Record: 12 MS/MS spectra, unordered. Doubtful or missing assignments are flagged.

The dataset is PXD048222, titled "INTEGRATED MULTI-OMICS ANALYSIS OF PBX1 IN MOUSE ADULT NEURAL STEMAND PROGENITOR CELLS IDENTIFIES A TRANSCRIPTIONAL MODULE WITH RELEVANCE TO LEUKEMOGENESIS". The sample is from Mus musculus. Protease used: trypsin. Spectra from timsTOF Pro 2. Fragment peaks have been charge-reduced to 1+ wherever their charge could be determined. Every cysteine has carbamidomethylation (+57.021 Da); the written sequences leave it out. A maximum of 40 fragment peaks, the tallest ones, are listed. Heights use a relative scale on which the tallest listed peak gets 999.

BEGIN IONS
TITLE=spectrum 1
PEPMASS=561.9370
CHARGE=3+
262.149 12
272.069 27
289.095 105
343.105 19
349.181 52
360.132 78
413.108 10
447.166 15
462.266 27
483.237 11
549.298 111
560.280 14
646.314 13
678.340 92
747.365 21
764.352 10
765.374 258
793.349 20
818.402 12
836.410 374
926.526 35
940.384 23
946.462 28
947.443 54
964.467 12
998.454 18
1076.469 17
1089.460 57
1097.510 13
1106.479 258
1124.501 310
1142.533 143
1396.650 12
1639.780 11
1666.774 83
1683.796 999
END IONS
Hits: {"RMFGGSGTSSRPSSNR": "tentative, 60%"}
Labelled peaks: y5 at 560.280, y14 at 1396.650, y15 2+ at 764.352, prec at 1683.796

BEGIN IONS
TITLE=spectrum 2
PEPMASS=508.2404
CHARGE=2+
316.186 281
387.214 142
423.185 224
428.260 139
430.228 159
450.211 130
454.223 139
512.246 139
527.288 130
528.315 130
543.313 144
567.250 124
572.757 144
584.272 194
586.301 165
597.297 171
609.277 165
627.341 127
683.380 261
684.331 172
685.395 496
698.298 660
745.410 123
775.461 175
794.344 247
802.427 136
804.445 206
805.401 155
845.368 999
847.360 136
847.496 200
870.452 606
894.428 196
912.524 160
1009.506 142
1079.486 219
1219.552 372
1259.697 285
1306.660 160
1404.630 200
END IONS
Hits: {"GLFDEYGSK": "tentative, 60%"}
Labelled peaks: y4 at 454.223, y6 at 698.298, y7 at 845.368, y7 2+ at 423.185

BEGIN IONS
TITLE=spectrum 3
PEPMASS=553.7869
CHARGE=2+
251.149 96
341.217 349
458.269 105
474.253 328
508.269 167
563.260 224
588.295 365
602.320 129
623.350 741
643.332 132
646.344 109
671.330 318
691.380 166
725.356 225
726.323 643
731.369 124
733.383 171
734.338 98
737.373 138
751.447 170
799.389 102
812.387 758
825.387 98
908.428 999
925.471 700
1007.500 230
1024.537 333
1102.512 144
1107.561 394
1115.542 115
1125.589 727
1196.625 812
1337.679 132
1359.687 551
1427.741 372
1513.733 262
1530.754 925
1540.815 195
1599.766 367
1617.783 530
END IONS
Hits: none found

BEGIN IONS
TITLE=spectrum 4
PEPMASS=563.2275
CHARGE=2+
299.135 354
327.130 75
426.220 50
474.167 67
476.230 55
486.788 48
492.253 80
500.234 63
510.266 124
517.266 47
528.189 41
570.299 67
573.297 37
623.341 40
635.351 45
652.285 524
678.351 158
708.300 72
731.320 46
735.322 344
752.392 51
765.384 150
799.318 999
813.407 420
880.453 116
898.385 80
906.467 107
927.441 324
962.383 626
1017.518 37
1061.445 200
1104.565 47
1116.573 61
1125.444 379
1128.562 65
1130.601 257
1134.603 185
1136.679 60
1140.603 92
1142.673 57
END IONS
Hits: unidentified

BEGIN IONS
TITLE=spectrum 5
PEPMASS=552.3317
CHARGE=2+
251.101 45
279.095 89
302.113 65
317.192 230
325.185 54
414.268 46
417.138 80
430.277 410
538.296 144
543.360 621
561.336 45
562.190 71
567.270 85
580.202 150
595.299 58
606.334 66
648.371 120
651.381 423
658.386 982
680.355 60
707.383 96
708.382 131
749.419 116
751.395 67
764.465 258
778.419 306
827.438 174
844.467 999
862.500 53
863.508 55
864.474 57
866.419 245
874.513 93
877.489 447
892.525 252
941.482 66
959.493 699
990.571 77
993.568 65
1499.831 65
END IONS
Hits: {"ILVATNLFGR": "good, 90%"}
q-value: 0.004
Labelled peaks: y5 at 606.334, y6 at 707.383, y7 at 778.419, y8 at 877.489, y9 at 990.571

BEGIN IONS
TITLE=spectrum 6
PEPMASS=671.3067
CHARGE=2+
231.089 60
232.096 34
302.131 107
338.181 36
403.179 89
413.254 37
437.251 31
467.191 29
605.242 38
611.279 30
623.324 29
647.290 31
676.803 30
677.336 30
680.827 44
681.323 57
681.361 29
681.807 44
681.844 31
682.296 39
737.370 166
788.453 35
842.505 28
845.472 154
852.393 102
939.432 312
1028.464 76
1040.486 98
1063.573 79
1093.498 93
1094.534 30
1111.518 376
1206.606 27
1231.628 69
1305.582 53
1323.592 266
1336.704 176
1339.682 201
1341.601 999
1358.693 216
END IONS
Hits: no confident match

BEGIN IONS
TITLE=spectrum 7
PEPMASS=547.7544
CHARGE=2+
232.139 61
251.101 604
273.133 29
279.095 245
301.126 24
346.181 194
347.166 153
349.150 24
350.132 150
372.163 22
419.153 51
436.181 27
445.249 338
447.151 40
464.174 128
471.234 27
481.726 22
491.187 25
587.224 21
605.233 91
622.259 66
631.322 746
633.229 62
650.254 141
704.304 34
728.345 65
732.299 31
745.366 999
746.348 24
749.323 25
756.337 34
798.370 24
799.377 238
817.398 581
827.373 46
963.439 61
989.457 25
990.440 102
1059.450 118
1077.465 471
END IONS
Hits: not identified

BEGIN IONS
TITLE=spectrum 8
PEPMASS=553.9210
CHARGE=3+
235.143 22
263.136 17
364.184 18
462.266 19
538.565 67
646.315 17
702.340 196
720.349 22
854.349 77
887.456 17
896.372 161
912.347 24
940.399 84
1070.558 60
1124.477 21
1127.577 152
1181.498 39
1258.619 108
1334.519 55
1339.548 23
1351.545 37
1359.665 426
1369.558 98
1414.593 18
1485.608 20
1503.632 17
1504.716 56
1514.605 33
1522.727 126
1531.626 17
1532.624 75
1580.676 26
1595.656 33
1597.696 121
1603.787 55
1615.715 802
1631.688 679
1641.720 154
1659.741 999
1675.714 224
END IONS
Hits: no reliable match

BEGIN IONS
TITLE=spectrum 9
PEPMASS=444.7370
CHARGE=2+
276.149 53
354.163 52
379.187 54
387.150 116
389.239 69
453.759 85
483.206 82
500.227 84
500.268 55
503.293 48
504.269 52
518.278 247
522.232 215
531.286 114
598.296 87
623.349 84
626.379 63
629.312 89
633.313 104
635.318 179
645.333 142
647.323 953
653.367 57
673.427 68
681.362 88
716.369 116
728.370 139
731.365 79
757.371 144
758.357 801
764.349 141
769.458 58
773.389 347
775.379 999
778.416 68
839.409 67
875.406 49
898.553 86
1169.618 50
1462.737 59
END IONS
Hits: {"IQEELEK": "good, 85%"}
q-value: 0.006
Labelled peaks: y2 at 276.149, y3 at 389.239, y4 at 518.278, y5 at 647.323, y6 at 775.379, b4 at 500.227, y4-H2O at 500.268, y5-H2O at 629.312, y6-H2O at 757.371, y6-NH3 at 758.357, y6-H2O 2+ at 379.187, b3-NH3 at 354.163, b4-NH3 at 483.206, internal QEE at 387.150

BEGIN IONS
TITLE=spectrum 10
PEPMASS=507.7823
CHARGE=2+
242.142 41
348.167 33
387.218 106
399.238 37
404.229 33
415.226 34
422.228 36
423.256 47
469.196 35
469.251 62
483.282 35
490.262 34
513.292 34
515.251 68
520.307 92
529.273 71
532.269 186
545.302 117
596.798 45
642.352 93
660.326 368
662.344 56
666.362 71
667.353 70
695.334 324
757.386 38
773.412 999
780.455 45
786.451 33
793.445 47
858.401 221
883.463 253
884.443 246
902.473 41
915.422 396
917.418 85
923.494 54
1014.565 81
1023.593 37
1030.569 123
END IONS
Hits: {"LQIDEQLR": "tentative, 60%"}
Labelled peaks: y4 at 545.302, y5 at 660.326, y6 at 773.412, y6 2+ at 387.218, y3-NH3 at 399.238, y7-H2O at 883.463, y7-NH3 at 884.443, prec at 1014.565

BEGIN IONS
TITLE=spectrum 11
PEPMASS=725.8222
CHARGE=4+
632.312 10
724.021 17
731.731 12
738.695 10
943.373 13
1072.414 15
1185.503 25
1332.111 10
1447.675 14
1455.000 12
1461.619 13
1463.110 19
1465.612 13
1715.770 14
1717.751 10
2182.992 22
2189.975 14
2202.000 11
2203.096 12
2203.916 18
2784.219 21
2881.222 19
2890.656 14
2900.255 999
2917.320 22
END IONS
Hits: {"DGSSKSDHEELSGSSTNLADHNPSSWR": "tentative, 60%"}
Labelled peaks: y5 at 632.312, y16 at 1715.770, b9 at 943.373, b10 at 1072.414, b11 at 1185.503, prec at 2900.255

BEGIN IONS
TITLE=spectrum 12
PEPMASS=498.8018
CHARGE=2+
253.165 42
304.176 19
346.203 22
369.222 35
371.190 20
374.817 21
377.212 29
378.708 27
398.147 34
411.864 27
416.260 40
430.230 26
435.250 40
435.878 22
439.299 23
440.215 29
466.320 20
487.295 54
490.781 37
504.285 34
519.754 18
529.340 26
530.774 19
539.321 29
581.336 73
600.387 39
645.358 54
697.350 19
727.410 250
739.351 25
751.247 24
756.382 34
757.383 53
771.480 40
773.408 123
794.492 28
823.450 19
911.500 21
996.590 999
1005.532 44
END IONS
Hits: {"LRPVDQLR": "tentative, 40%"}
Labelled peaks: y3 at 416.260, y6 at 727.410, b4 at 466.320, b5 at 581.336, b2-NH3 at 253.165, b6-H2O 2+ at 346.203, prec at 996.590